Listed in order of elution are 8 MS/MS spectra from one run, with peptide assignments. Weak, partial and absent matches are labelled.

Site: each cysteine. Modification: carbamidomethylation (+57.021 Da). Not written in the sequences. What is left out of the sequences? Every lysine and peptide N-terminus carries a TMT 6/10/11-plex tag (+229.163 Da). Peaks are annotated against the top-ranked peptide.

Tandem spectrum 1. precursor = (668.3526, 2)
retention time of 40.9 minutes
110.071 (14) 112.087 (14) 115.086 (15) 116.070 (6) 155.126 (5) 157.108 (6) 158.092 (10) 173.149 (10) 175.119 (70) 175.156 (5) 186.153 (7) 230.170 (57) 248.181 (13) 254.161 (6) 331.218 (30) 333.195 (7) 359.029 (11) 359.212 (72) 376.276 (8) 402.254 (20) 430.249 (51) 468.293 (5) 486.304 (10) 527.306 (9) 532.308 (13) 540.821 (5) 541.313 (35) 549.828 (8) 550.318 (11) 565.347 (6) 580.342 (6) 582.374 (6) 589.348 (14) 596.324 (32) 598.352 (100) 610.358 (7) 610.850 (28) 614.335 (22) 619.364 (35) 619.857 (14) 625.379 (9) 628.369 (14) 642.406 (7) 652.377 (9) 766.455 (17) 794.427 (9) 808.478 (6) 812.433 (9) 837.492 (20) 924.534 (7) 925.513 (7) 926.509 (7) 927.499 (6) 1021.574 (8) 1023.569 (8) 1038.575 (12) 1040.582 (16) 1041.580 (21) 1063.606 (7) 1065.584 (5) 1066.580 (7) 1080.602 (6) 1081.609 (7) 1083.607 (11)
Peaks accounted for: 112.087 = imm. R-NH3 | 157.108 = y1-H2O | 158.092 = y1-NH3 | 175.119 = y1 | 230.170 = whole tag | 331.218 = y2 | 359.212 = b1 | 402.254 = a2 | 430.249 = b2 | 468.293 = internal PTLR | 527.306 = b3 | 532.308 = b8-H3PO4^2+ | 596.324 = b4-H3PO4 | 619.364 = prec-H3PO4^2+ | 625.379 = y5-NH3 | 642.406 = y5 | 794.427 = b6-H3PO4 | 808.478 = y7-H3PO4 | 1063.606 = b8-H3PO4
Sequences that fit:
* EAPS(+79.97)PTLRR | 90%
* EAPSPT(+79.97)LRR | 10%
These differ only in where the modification sits.

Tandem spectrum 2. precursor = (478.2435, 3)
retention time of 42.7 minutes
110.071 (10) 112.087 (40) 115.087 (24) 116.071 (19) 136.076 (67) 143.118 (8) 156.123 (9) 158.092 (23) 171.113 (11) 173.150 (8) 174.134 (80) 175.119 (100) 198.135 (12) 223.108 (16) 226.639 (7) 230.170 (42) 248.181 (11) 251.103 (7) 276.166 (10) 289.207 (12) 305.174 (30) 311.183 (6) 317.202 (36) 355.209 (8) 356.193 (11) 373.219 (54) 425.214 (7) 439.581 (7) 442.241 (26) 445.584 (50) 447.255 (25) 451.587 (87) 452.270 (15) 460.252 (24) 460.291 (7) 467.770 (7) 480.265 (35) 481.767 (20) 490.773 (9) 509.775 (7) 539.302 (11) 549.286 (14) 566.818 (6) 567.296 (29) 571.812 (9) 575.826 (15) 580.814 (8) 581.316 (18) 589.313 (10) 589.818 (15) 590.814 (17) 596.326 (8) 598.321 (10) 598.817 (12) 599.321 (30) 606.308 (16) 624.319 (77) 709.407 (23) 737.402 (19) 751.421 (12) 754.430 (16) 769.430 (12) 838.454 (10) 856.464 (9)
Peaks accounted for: 112.087 = imm. R-NH3 | 136.076 = imm. Y | 143.118 = internal GL-CO | 158.092 = y1-NH3 | 171.113 = internal GL | 175.119 = y1 | 223.108 = internal YS-CO | 230.170 = whole tag | 251.103 = internal YS | 276.166 = y2 | 289.207 = a1 | 317.202 = b1 | 355.209 = y3-H2O | 356.193 = y3-NH3 | 373.219 = y3 | 442.241 = y4-H3PO4 | 445.584 = prec-H3PO4^3+ | 447.255 = b6^2+ | 452.270 = a2 | 480.265 = b2 | 481.767 = b7-H3PO4^2+ | 509.775 = y9-H3PO4^2+ | 539.302 = a3 | 549.286 = b3-H2O | 567.296 = b3 | 580.814 = b9-H3PO4^2+ | 596.326 = a4 | 606.308 = b4-H2O | 624.319 = b4 | 709.407 = a5 | 737.402 = b5
Sequences that fit:
* SYSGLRS(+79.97)PTR | 99%

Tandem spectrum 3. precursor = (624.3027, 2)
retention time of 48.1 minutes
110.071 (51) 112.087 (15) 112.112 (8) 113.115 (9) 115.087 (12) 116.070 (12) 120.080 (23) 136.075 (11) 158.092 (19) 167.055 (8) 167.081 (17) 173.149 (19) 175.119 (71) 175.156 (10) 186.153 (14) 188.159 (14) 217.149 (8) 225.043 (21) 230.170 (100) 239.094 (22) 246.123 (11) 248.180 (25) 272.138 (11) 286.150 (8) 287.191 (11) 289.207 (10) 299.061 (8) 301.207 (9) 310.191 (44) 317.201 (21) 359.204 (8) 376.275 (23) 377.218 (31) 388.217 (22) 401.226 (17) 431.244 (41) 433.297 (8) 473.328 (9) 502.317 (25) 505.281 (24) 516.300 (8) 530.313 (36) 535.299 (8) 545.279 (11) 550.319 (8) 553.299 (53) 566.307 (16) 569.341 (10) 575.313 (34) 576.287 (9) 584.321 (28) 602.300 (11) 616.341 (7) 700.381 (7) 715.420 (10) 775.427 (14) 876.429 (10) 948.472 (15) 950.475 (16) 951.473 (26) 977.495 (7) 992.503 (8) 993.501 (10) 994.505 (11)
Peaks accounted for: 112.087 = imm. R-NH3 | 120.080 = imm. F | 158.092 = y1-NH3 | 175.119 = y1 | 230.170 = whole tag | 286.150 = y2-NH3 | 289.207 = a1 | 317.201 = b1 | 431.244 = b2 | 502.317 = a3 | 530.313 = b3 | 575.313 = prec-H3PO4^2+ | 700.381 = b5-H3PO4
Sequences that fit:
* SNVTS(+79.97)FQR | 80%
* SNVT(+79.97)SFQR | 20%
These differ only in where the modification sits.

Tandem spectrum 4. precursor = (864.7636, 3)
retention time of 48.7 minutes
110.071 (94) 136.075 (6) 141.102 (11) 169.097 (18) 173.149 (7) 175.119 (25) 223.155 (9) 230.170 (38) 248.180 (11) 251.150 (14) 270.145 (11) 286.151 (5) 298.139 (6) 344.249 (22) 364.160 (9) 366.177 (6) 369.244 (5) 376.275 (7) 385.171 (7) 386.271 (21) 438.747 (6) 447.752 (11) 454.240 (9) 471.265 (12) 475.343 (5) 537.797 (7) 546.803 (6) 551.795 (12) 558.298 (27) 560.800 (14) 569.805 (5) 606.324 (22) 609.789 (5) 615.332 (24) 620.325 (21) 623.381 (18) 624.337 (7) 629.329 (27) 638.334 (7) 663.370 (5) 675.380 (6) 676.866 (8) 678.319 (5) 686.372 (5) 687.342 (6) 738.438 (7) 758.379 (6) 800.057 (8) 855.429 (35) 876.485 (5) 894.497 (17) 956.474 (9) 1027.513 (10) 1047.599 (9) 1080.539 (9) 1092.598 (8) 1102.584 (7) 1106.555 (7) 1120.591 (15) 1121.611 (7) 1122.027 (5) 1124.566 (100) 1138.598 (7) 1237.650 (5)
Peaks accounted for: 110.071 = imm. H | 141.102 = internal PA-CO | 169.097 = internal PA | 175.119 = y1 | 223.155 = internal HL-CO | 230.170 = whole tag | 251.150 = internal HL | 270.145 = internal PAT | 286.151 = y2-NH3 | 298.139 = internal PAE | 364.160 = internal PEH | 385.171 = internal PAES | 386.271 = b1 | 447.752 = b7-H3PO4^2+ | 454.240 = y4-NH3 | 471.265 = y4 | 558.298 = y5 | 560.800 = b9-H3PO4^2+ | 609.789 = b9^2+ | 623.381 = b4-H3PO4 | 629.329 = b10-H3PO4^2+ | 678.319 = b10^2+ | 687.342 = y6 | 758.379 = y7 | 855.429 = y8 | 894.497 = b7-H3PO4 | 956.474 = y9 | 1027.513 = y10 | 1106.555 = y11-H2O | 1120.591 = b9-H3PO4 | 1124.566 = y11 | 1237.650 = y12
Sequences that fit:
* RPAS(+79.97)PSSPEHLPATPAESPAQR | 45%
* RPASPSS(+79.97)PEHLPATPAESPAQR | 40%
* RPASPS(+79.97)SPEHLPATPAESPAQR | 15%
These differ only in where the modification sits.

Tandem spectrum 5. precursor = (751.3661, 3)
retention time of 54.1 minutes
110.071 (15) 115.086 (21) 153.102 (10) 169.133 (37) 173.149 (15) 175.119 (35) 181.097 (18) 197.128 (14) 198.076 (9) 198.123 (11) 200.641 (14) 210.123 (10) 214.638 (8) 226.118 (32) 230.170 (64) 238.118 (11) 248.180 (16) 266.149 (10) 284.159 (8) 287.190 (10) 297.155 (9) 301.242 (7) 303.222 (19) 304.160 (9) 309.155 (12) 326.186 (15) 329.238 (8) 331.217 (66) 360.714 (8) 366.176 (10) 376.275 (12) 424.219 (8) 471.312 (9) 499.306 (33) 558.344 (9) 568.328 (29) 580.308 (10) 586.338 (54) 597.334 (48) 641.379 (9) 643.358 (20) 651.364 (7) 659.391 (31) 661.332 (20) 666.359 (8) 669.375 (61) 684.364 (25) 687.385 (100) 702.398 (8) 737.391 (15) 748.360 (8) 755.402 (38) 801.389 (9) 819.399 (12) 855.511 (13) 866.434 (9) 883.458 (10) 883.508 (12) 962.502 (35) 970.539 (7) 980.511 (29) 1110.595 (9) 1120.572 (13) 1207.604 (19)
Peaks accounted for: 175.119 = y1 | 230.170 = whole tag | 266.149 = internal PVS-H2O | 284.159 = internal PVS | 297.155 = internal PQA | 303.222 = a1 | 304.160 = y2 | 331.217 = b1 | 366.176 = y6-NH3^2+ | 471.312 = a3 | 499.306 = b3 | 558.344 = a4 | 568.328 = b4-H2O | 586.338 = b4 | 597.334 = y5-CH4SO | 659.391 = a5 | 661.332 = y5 | 669.375 = b5-H2O | 684.364 = y6-CH4SO | 687.385 = b5 | 748.360 = y6 | 755.402 = y7-CH4SO | 801.389 = y7-H2O | 819.399 = y7 | 855.511 = a7 | 883.458 = y8-CH4SO | 883.508 = b7 | 970.539 = b8 | 980.511 = y9-CH4SO | 1110.595 = b10-H3PO4
Sequences that fit:
* TPASTPVSGT(+79.97)PQASPM(+15.99)IER | 95%
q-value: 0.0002

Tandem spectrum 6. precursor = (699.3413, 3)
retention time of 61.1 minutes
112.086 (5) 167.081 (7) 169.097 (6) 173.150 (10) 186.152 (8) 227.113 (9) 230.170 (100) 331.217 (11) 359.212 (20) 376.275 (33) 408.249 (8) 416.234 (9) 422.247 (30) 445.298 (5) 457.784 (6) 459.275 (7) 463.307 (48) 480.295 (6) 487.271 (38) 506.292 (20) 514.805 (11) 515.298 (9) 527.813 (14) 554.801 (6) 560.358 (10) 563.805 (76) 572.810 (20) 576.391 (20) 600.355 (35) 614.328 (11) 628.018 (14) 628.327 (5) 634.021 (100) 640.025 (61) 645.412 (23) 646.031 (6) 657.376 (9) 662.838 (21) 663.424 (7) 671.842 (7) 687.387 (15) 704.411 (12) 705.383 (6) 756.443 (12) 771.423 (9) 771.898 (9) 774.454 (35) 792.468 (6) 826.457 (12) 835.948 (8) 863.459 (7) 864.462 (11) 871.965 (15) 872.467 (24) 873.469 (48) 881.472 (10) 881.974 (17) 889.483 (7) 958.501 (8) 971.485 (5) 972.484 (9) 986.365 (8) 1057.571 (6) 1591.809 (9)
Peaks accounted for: 112.086 = imm. R-NH3 | 230.170 = whole tag | 331.217 = a1 | 359.212 = b1 | 376.275 = y1 | 416.234 = b2 | 422.247 = b6^2+ | 445.298 = y2-H2O | 459.275 = a3 | 463.307 = y2 | 487.271 = b3 | 506.292 = b8-H3PO4^2+ | 563.805 = b9-H3PO4^2+ | 576.391 = y3 | 600.355 = b4 | 628.327 = b10-H3PO4^2+ | 645.412 = y4-H3PO4 | 687.387 = b5 | 774.454 = y5-H3PO4 | 826.457 = b6-NH3 | 889.483 = y6-H3PO4
Sequences that fit:
* EGALSRVS(+79.97)DES(+79.97)LSK | 99%

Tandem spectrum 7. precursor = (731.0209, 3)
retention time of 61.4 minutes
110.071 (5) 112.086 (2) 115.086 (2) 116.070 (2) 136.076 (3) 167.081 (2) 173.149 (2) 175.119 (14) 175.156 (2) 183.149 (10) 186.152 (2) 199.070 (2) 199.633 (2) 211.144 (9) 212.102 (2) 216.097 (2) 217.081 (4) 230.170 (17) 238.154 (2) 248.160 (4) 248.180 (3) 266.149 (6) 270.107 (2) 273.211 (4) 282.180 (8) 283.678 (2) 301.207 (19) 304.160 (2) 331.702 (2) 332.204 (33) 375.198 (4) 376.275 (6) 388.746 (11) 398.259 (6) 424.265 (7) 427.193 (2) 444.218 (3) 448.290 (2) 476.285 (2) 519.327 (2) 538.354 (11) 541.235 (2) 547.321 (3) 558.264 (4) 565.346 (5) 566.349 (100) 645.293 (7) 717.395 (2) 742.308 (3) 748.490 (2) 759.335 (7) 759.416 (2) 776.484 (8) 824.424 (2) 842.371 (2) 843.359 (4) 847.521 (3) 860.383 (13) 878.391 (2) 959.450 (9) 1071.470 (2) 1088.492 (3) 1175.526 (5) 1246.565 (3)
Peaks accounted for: 112.086 = imm. R-NH3 | 175.119 = y1 | 183.149 = internal PL-CO | 199.070 = internal SE-H2O | 211.144 = internal PL | 216.097 = internal TN | 217.081 = internal SE | 230.170 = whole tag | 266.149 = internal PPA | 273.211 = a1 | 282.180 = internal APL | 301.207 = b1 | 304.160 = y2 | 375.198 = y3 | 398.259 = b2 | 444.218 = y4-H3PO4 | 476.285 = internal PPAPL | 538.354 = a4 | 547.321 = internal PPAPLA | 558.264 = y5-H3PO4 | 566.349 = b4 | 645.293 = y6-H3PO4 | 748.490 = a6 | 759.335 = y7-H3PO4 | 776.484 = b6 | 847.521 = b7 | 860.383 = y8-H3PO4 | 959.450 = y9-H3PO4 | 1088.492 = y10-H3PO4 | 1175.526 = y11-H3PO4 | 1246.565 = y12-H3PO4
Sequences that fit:
* APPAPLAASEVTNSNS(+79.97)AER | 85%

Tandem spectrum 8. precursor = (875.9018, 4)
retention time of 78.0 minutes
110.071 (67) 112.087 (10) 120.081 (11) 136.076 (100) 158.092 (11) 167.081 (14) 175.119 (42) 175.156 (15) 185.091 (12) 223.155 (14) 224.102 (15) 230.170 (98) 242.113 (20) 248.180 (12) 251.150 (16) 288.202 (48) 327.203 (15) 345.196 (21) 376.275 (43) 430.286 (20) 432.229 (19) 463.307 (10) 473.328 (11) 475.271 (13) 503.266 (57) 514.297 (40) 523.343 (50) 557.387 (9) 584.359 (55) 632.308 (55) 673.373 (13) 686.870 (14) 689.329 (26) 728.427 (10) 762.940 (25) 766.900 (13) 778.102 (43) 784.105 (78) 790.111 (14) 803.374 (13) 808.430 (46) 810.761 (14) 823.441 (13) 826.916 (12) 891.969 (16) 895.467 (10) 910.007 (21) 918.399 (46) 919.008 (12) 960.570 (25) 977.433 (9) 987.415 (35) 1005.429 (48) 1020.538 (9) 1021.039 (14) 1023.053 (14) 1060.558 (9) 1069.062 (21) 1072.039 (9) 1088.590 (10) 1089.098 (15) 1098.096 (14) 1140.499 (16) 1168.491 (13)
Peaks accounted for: 110.071 = imm. H | 112.087 = imm. R-NH3 | 120.081 = imm. F | 136.076 = imm. Y | 223.155 = internal IH-CO | 230.170 = whole tag | 251.150 = internal IH | 345.196 = b1 | 376.275 = y1 | 432.229 = b2 | 475.271 = a3 | 503.266 = b3 | 523.343 = y2 | 632.308 = b4 | 689.329 = b5 | 803.374 = b6 | 895.467 = y6-H3PO4 | 918.399 = b7 | 977.433 = a8 | 987.415 = b8-H2O | 1005.429 = b8 | 1140.499 = a9 | 1168.491 = b9
Sequences that fit:
* DSAEGNDSYPS(+79.97)GIHLELQRESST(+79.97)DFK | 35%
* DSAEGNDSYPS(+79.97)GIHLELQRESS(+79.97)TDFK | 25%
* DSAEGNDSYPSGIHLELQRES(+79.97)ST(+79.97)DFK | 10%
* DSAEGNDSYPSGIHLELQRES(+79.97)S(+79.97)TDFK | 5%
These differ only in where the modification sits.

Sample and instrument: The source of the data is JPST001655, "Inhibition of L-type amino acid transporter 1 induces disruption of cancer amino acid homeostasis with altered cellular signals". The specimen is from Homo sapiens. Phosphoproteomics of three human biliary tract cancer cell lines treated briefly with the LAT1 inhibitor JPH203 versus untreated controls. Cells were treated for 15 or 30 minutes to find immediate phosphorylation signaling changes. Experimental condition: material: biliary tract cancer cells; strain: KKU-100; time: 15 min; extract: Fe(III)-IMAC phosphopeptide enrichment. Digest: trypsin. Instrument | Q Exactive.